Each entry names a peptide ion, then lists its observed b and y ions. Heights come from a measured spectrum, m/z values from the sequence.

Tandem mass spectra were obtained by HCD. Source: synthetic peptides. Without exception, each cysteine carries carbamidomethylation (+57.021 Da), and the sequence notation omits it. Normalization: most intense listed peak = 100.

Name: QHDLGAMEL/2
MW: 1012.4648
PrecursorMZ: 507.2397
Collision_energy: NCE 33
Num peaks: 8
132.102 71 y1
261.145 5 y2
266.125 11 b2
494.236 7 b4
551.257 11 b5
622.294 100 b6
753.335 42 b7
882.377 12 b8

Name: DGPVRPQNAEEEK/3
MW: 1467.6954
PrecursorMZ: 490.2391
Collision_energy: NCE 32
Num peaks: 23
147.113 24 y1
173.056 26 b2
263.143 2 b5^2+
270.108 3 b3
276.155 25 y2
369.177 2 b4
375.698 1 b7^2+
405.198 8 y3
468.238 1 b9^2+
472.720 8 y8^2+
525.278 4 b5
532.760 1 b10^2+
534.241 13 y4
550.770 55 y9^2+
600.304 88 y10^2+
605.278 15 y5
648.831 100 y11^2+
677.341 34 y12^2+
719.321 12 y6
750.389 3 b7
847.379 2 y7
935.469 1 b9
944.432 10 y8

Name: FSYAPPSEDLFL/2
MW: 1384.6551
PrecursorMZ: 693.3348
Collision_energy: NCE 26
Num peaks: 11
132.102 27 y1
235.108 9 b2
279.170 51 y2
398.171 28 b3
469.208 24 b4
820.409 9 y7
879.388 8 b8
917.461 100 y8
994.415 30 b9
1107.499 57 b10
1254.568 11 b11

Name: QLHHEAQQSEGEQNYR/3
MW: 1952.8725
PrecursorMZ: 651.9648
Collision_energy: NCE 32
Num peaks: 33
175.119 9 y1
242.150 3 b2
290.646 2 y4^2+
323.159 2 b5^2+
338.182 11 y2
358.677 13 b6^2+
379.209 6 b3
383.678 1 y6^2+
422.707 28 b7^2+
448.199 1 y7^2+
452.225 14 y3
486.736 13 b8^2+
491.715 2 y8^2+
516.268 4 b4
530.252 5 b9^2+
580.284 31 y4
594.773 3 b10^2+
623.284 3 b11^2+
645.310 6 b5
687.805 1 b12^2+
709.326 14 y5
716.347 17 b6
766.348 100 y6
788.343 4 y13^2+
844.406 20 b7
856.872 6 y14^2+
895.390 46 y7
972.465 3 b8
982.422 68 y8
1059.497 1 b9
1110.481 15 y9
1238.540 2 y10
1309.577 1 y11

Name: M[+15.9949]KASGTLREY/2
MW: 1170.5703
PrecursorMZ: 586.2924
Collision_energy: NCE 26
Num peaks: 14
182.081 25 y1
276.138 36 b2
347.175 32 b3
431.234 5 b8^2+
434.207 6 b4
467.225 22 y3
495.755 17 b9^2+
512.775 8 y9^2+
580.309 4 y4
681.357 4 y5
738.378 21 y6
825.410 76 y7
896.447 100 y8
1024.542 8 y9

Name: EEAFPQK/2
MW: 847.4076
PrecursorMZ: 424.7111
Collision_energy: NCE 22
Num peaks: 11
147.113 5 y1
259.092 4 b2
260.150 1 y4^2+
275.171 2 y2
295.668 3 y5^2+
330.130 1 b3
372.224 100 y3
477.198 1 b4
519.293 15 y4
590.330 25 y5
719.372 1 y6

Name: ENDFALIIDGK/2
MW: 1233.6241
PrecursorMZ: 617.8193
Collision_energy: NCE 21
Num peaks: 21
147.113 1 y1
204.134 17 y2
244.093 14 b2
319.161 42 y3
359.120 13 b3
432.245 95 y4
438.763 3 y8^2+
496.277 1 y9^2+
506.188 7 b4
545.329 100 y5
553.298 4 y10^2+
577.225 8 b5
658.413 78 y6
690.309 9 b6
729.451 77 y7
803.393 9 b7
876.519 25 y8
916.477 3 b8
991.546 31 y9
1031.504 2 b9
1105.589 2 y10

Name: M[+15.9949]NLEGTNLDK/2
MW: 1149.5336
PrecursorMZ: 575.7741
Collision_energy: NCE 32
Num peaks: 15
147.113 17 y1
262.086 97 b2
262.140 33 y2
375.170 51 b3
375.224 14 y3
445.235 1 y8^2+
489.267 12 y4
504.212 6 b4
561.234 1 b5
590.314 11 y5
647.336 96 y6
662.281 1 b6
776.378 100 y7
889.463 55 y8
1003.505 17 y9

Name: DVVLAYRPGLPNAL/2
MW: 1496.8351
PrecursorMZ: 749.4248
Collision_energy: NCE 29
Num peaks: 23
132.102 4 y1
203.139 7 y2
215.103 91 b2
314.171 100 b3
317.182 4 y3
414.235 86 y4
427.255 30 b4
498.292 16 b5
500.782 1 y9^2+
584.340 1 y6
592.843 1 y11^2+
661.356 2 b6
681.393 39 y7
683.878 4 b13^2+
817.457 50 b7
837.494 27 y8
971.531 4 b9
1000.557 66 y9
1071.595 72 y10
1084.615 63 b10
1184.679 49 y11
1283.747 7 y12
1295.711 3 b12

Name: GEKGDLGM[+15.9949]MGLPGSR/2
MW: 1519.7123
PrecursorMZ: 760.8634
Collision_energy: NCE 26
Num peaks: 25
175.119 8 y1
187.071 3 b2
262.151 2 y2
315.166 6 b3
319.172 8 y3
372.188 9 b4
416.225 100 y4
487.215 23 b5
529.309 8 y5
586.331 21 y6
600.299 21 b6
657.320 6 b7
667.831 73 y13^2+
717.371 17 y7
732.353 3 y14^2+
804.356 6 b8
864.407 9 y8
921.428 41 y9
935.396 8 b9
992.418 4 b10
1034.512 24 y10
1105.502 43 b11
1149.539 11 y11
1206.561 48 y12
1346.608 3 b14

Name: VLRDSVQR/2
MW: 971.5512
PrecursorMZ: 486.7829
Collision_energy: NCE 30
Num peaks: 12
175.119 100 y1
213.160 15 b2
303.178 6 y2
369.261 11 b3
380.707 5 y6^2+
437.249 3 y7^2+
484.288 24 b4
489.278 52 y4
571.320 6 b5
604.305 25 y5
670.388 26 b6
798.447 43 b7

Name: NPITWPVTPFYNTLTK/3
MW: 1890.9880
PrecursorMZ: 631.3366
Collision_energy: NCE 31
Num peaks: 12
147.113 100 y1
212.103 25 b2
248.160 15 y2
325.187 32 b3
426.235 40 b4
492.263 66 y8^2+
612.314 19 b5
739.398 21 y6
808.435 23 b7
886.467 19 y7
983.520 49 y8
1084.567 22 y9